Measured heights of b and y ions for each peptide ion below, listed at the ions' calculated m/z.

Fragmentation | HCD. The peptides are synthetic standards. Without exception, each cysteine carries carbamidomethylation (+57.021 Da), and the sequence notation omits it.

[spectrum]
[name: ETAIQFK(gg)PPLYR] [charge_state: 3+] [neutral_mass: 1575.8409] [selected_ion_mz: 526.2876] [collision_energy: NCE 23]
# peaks
231.098 = 2 = b2+;
274.663 = 1 = y4++;
302.135 = 2 = b3+;
323.190 = 42 = y5++;
415.219 = 2 = b4+;
444.259 = 11 = y6++;
451.266 = 1 = y3+;
466.745 = 4 = b7++;
517.793 = 10 = y7++;
543.277 = 2 = b5+;
548.319 = 20 = y4+;
581.822 = 8 = y8++;
638.364 = 4 = y9++;
645.372 = 100 = y5+;
673.883 = 7 = y10++;
690.346 = 4 = b6+;
724.406 = 1 = y11++;
887.510 = 1 = y6+;
932.484 = 3 = b7+

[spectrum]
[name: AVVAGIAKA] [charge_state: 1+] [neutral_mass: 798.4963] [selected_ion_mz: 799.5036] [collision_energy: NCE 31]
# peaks
171.113 = 20 = b2+;
218.150 = 23 = y2+;
270.181 = 32 = b3+;
289.187 = 35 = y3+;
341.218 = 33 = b4+;
398.240 = 100 = b5+;
402.271 = 10 = y4+;
459.293 = 27 = y5+;
511.324 = 47 = b6+;
530.330 = 33 = y6+;
582.361 = 28 = b7+;
629.398 = 19 = y7+

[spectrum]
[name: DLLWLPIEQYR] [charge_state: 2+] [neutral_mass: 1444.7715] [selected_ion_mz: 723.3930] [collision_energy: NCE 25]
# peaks
175.119 = 5 = y1+;
229.118 = 12 = b2+;
342.202 = 20 = b3+;
459.756 = 4 = y7++;
528.282 = 21 = b4+;
641.366 = 19 = b5+;
805.420 = 100 = y6+;
918.504 = 36 = y7+;
1104.584 = 21 = y8+;
1217.668 = 4 = y9+

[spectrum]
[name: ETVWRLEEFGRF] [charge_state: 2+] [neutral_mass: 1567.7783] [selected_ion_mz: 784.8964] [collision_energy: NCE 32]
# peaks
166.086 = 33 = y1+;
231.098 = 27 = b2+;
330.166 = 13 = b3+;
379.209 = 33 = y3+;
526.277 = 87 = y4+;
527.277 = 20 = y8++;
620.317 = 13 = y9++;
655.320 = 47 = y5+;
669.851 = 13 = y10++;
672.346 = 27 = b5+;
702.357 = 100 = b11++;
720.375 = 93 = y11++;
897.446 = 80 = y7+;
914.473 = 53 = b7+;
1043.516 = 87 = b8+;
1190.584 = 20 = b9+;
1247.605 = 27 = b10+

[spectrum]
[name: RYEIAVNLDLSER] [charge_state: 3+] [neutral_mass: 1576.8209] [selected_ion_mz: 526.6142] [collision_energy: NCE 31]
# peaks
175.119 = 10 = y1+;
252.642 = 1 = y4++;
304.162 = 4 = y2+;
317.171 = 5 = b5++;
366.698 = 4 = y6++;
391.194 = 29 = y3+;
423.719 = 1 = y7++;
449.214 = 15 = b3+;
480.269 = 4 = b8++;
504.278 = 52 = y4+;
562.298 = 30 = b4+;
619.305 = 78 = y5+;
633.336 = 100 = b5+;
732.389 = 64 = y6+;
846.447 = 76 = b7+;
945.500 = 3 = y8+;
1074.558 = 4 = b9+

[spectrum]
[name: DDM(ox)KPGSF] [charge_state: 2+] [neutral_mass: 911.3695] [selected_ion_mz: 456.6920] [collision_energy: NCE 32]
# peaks
166.086 = 100 = y1+;
231.061 = 27 = b2+;
253.118 = 28 = y2+;
310.140 = 4 = y3+;
341.665 = 4 = y6++;
378.097 = 17 = b3+;
399.179 = 5 = y7++;
407.193 = 98 = y4+;
506.192 = 2 = b4+;
535.287 = 63 = y5+;
660.266 = 3 = b6+;
682.323 = 34 = y6+;
747.298 = 5 = b7+;
797.350 = 3 = y7+

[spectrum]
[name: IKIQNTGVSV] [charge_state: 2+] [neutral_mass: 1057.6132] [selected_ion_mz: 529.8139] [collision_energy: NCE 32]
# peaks
118.086 = 31 = y1+;
205.118 = 100 = y2+;
242.186 = 10 = b2+;
304.187 = 1 = y3+;
355.270 = 4 = b3+;
378.224 = 2 = b7++;
471.274 = 3 = b9++;
483.329 = 3 = b4+;
576.299 = 1 = y6+;
698.420 = 3 = b6+;
755.441 = 19 = b7+;
854.509 = 27 = b8+;
941.541 = 7 = b9+;
945.536 = 3 = y9+

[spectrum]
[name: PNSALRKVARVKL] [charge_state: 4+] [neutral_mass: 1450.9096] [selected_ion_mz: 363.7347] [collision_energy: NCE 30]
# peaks
132.102 = 21 = y1+;
212.103 = 15 = b2+;
260.197 = 4 = y2+;
299.135 = 3 = b3+;
343.240 = 4 = y6++;
365.224 = 5 = b10+++;
385.268 = 8 = y10+++;
398.247 = 7 = b11+++;
414.279 = 40 = y11+++;
440.946 = 40 = b12+++;
452.293 = 21 = y12+++;
485.338 = 14 = y8++;
541.880 = 40 = y9++;
577.398 = 79 = y10++;
586.404 = 27 = y5+;
620.914 = 100 = y11++;
685.472 = 10 = y6+;
813.567 = 3 = y7+

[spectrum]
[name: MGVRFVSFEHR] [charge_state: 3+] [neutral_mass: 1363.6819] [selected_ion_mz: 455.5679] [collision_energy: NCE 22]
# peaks
156.593 = 2 = y2++;
175.119 = 4 = y1+;
189.069 = 2 = b2+;
294.648 = 7 = y4++;
296.157 = 2 = b5++;
312.178 = 12 = y2+;
338.164 = 11 = y5++;
345.691 = 3 = b6++;
389.207 = 3 = b7++;
441.220 = 14 = y3+;
462.742 = 1 = b8++;
539.283 = 4 = y8++;
588.289 = 11 = y4+;
588.817 = 12 = y9++;
591.307 = 4 = b5+;
595.792 = 2 = b10++;
617.328 = 100 = y10++;
675.321 = 21 = y5+;
690.376 = 7 = b6+;
777.408 = 7 = b7+;
924.476 = 2 = b8+

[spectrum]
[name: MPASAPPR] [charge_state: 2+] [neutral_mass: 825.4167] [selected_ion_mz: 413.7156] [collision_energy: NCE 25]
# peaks
229.101 = 7 = b2+;
300.138 = 10 = b3+;
348.195 = 100 = y7++;
369.224 = 14 = y3+;
387.170 = 2 = b4+;
440.262 = 8 = y4+;
458.207 = 2 = b5+;
527.294 = 26 = y5+;
598.331 = 36 = y6+;
695.383 = 33 = y7+

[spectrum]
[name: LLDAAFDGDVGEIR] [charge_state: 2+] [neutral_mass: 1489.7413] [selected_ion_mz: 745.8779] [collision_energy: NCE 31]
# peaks
175.119 = 11 = y1+;
227.175 = 37 = b2+;
288.203 = 23 = y2+;
342.202 = 61 = b3+;
413.239 = 17 = b4+;
417.246 = 3 = y3+;
474.267 = 18 = y4+;
484.277 = 11 = b5+;
504.243 = 2 = y9++;
573.336 = 49 = y5+;
631.345 = 2 = b6+;
688.362 = 7 = y6+;
745.384 = 79 = y7+;
860.411 = 66 = y8+;
1007.479 = 100 = y9+;
1078.516 = 55 = y10+;
1149.553 = 27 = y11+;
1264.580 = 57 = y12+;
1377.664 = 3 = y13+

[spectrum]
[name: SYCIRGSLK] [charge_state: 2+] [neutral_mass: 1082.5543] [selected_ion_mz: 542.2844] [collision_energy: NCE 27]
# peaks
147.113 = 61 = y1+;
251.103 = 25 = b2+;
260.197 = 13 = y2+;
347.229 = 2 = y3+;
404.250 = 11 = y4+;
411.133 = 13 = b3+;
412.690 = 2 = b7++;
417.237 = 55 = y7++;
469.232 = 2 = b8++;
498.768 = 35 = y8++;
560.352 = 21 = y5+;
673.436 = 31 = y6+;
680.318 = 13 = b5+;
737.340 = 4 = b6+;
824.372 = 29 = b7+;
833.466 = 100 = y7+;
937.456 = 85 = b8+;
996.530 = 4 = y8+

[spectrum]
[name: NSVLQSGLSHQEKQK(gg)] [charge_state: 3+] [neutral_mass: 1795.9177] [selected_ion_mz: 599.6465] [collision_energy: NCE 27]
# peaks
202.082 = 15 = b2+;
261.156 = 7 = y1+;
301.151 = 23 = b3+;
389.214 = 2 = y2+;
414.235 = 2 = b4+;
456.238 = 3 = y6++;
499.754 = 4 = y7++;
517.309 = 2 = y3+;
556.296 = 3 = y8++;
584.807 = 9 = y9++;
628.323 = 33 = y10++;
629.325 = 4 = b6+;
646.352 = 3 = y4+;
692.352 = 30 = y11++;
748.894 = 100 = y12++;
774.410 = 2 = y5+;
798.429 = 36 = y13++;
799.431 = 6 = b8+;
841.945 = 9 = y14++;
911.469 = 3 = y6+;
998.501 = 5 = y7+;
1255.639 = 4 = y10+